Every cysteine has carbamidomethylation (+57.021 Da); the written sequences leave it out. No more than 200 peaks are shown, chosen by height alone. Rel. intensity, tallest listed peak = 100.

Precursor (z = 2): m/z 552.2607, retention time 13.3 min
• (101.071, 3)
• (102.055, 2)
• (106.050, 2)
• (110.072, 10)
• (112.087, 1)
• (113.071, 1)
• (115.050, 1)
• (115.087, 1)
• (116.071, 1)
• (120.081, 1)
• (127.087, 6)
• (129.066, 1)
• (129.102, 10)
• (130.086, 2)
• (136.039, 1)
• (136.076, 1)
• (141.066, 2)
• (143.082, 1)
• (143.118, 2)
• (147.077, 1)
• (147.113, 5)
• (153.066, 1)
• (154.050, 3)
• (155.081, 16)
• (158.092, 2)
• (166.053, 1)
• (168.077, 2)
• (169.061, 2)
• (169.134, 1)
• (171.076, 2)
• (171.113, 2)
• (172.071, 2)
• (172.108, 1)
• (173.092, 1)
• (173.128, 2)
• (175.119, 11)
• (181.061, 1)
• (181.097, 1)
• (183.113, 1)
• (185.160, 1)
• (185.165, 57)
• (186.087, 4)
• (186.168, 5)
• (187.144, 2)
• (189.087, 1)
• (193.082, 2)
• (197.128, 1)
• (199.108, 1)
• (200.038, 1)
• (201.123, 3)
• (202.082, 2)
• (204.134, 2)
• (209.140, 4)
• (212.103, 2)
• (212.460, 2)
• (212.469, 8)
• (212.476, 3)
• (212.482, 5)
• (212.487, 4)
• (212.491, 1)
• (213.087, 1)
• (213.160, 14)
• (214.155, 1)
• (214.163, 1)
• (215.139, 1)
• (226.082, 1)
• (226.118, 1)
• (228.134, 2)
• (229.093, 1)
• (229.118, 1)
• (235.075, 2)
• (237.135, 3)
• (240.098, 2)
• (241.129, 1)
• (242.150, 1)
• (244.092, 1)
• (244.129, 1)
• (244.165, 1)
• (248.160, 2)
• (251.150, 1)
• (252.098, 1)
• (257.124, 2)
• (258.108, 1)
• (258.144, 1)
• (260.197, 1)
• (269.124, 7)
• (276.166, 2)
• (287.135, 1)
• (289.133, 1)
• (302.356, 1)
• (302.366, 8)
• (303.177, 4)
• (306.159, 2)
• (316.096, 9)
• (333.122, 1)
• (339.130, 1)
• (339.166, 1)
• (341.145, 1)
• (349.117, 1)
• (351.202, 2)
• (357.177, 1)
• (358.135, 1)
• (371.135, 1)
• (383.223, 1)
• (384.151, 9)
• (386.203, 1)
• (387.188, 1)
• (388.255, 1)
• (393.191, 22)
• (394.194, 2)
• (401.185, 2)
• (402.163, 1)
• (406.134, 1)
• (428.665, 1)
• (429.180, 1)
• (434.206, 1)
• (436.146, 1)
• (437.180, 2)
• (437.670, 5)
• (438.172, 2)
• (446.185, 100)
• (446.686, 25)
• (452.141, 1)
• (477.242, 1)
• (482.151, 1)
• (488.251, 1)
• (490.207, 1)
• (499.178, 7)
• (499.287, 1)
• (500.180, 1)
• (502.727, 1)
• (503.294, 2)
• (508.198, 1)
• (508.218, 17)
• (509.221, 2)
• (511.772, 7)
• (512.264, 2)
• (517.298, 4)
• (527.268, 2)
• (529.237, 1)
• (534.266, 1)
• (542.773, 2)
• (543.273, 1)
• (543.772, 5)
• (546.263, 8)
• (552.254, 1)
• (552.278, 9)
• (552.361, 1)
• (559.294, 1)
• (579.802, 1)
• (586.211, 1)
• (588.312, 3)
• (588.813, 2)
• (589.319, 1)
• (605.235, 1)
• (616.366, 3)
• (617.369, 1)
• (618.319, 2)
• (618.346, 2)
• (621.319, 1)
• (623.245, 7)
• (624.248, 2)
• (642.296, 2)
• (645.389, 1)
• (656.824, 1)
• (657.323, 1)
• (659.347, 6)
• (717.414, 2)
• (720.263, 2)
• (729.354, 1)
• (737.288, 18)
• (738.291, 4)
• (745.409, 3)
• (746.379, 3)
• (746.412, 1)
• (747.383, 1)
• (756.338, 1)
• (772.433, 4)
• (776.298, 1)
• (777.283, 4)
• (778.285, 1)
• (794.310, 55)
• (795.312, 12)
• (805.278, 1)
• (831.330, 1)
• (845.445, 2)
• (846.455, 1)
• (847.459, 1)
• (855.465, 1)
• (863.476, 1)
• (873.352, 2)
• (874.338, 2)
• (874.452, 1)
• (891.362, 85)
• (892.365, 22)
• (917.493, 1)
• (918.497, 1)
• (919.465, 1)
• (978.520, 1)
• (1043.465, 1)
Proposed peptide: VIPGNDDSMR
Reliability: 0.99
Lower-ranked matches: n/a
Elemental formula: C44H74N14O17S
Precursor mass error: -0.8 ppm
Intensity explained: 67%
Protein match: Small ribosomal subunit protein uS2 (rpsB, Q5ZUS8)
Residues: 199-208
Cleavage: one end was not made by the enzyme
Assignments:
- y1+, 175.119
- y2+, 306.159
- y3+, 393.191
- y4+, 508.218
- y5+, 623.245
- y6+, 737.288
- y7+, 794.310
- y8+, 891.362
- y8++, 446.185
- y9++, 502.727
- b2+, 213.160
- y1-NH3+, 158.092
- y2-NH3+, 289.133
- y4-H2O+, 490.207
- y5-H2O+, 605.235
- y6-NH3+, 720.263
- y7-H2O+, 776.298
- y7-NH3+, 777.283
- y8-H2O+, 873.352
- y8-NH3+, 874.338
- y8-H2O++, 437.180
- y8-NH3++, 437.670
- a2+, 185.165
- internal PG-CO, 127.087
- internal PG, 155.081
- internal GN, 172.071
- internal PGN, 269.124
- internal PGND, 384.151
- internal PGNDD, 499.178
- internal PGNDDS, 586.211
- R-NH3 immonium, 112.087
- a2+ 13C, 186.168
- b2+ 13C, 214.163
- y3+ 13C, 394.194
- y8-NH3++ 13C, 438.172
- y8++ 13C, 446.686
- internal PGNDD 13C, 500.180
- y4+ 13C, 509.221
- y5+ 13C, 624.248
- y6+ 13C, 738.291
- y7-NH3+ 13C, 778.285
- y7+ 13C, 795.312
- y8+ 13C, 892.365

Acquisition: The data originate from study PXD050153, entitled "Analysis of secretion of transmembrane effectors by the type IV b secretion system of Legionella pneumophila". Sampled organism(s): Legionella pneumophila. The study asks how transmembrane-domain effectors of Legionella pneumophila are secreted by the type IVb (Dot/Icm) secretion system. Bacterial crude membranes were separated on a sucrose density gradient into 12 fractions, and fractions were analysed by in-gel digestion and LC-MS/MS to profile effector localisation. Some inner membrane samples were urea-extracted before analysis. Proteins were digested with trypsin. For these measurements the instrument was Q Exactive and fragmentation was done by HCD.